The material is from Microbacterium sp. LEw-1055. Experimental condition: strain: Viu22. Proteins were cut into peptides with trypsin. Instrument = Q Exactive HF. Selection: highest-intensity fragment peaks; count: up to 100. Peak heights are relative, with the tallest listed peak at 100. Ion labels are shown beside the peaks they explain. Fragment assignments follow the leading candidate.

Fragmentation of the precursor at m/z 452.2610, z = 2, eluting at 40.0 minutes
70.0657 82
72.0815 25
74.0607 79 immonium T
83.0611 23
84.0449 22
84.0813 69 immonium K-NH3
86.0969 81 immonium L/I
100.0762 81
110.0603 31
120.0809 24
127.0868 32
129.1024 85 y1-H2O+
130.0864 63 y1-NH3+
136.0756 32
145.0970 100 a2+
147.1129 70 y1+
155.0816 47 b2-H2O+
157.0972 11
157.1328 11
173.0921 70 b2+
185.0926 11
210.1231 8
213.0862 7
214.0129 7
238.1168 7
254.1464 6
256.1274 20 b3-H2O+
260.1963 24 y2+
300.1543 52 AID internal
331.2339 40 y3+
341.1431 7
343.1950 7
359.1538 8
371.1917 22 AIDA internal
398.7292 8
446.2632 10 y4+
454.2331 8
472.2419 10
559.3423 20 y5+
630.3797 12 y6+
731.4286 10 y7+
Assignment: ATTAIDAIK
Match confidence: 99%
Mods: none | Chemical formula: C39H70N10O14 | Theoretical neutral mass: 902.5073 Da | Bonds covered: 7 of 8 | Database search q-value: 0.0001 | Precursor neutral mass: 902.507 Da | Residues whose order the peaks leave open: A1-T2